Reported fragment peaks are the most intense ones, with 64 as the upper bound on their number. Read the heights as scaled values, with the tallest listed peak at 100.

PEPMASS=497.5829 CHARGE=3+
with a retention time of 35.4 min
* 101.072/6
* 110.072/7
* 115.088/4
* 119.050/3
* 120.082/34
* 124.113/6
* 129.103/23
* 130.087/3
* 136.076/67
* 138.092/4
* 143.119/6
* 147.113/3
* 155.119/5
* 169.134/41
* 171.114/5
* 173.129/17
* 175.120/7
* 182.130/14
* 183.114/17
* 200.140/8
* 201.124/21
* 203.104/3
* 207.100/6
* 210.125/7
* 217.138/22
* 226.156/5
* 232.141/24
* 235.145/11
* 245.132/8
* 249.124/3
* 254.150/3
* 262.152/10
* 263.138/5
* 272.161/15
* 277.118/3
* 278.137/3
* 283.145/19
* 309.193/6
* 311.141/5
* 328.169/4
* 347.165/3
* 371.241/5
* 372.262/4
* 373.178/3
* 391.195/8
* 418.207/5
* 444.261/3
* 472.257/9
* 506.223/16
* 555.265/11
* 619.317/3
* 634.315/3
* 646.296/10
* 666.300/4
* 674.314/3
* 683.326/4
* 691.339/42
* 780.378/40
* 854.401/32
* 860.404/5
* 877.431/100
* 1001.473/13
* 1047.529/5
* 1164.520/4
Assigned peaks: 175.120 = y1 | 262.152 = y2 | 391.195 = y3 | 506.223 = y4 | 634.315 = y5 | 691.339 = y6 | 854.401 = y7 | 1001.473 = y8 | 674.314 = y6-NH3 | 210.125 = b2-H2O | 309.193 = b3-H2O | 472.257 = b4-H2O | 101.072 = a1 | 200.140 = a2 | 120.082 = F immonium | 136.076 = Y immonium
Ranking:
#1 QVVYFYGKDESR - firm
Modified residues: none; Elemental formula: C68H99N17O21; Calculated monoisotopic mass: 1489.7201 Da; Protein match: Uncharacterized protein (FUT82_15435, A0A0B7GUU1); Residues: 286-297; Precursor neutral mass: 1489.727 Da
Probable co-eluting peptide: LMTVAVPPQHADGR, 3+, precursor 497.93. Ions: 232.141 = y2 | 245.132 = b2 | 418.207 = y4 | 555.265 = y5 | 683.326 = y6 | 780.378 = y7 | 877.431 = y8 | 1047.529 = y10

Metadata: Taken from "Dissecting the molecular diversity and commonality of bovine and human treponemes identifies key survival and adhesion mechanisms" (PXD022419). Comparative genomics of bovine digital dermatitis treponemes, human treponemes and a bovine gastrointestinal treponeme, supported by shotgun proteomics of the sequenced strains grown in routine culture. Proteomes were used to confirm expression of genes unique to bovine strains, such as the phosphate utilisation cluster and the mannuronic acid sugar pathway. Sample details: material: cell pellet. Enzyme: trypsin. The experiment used Q Exactive as its mass spectrometer.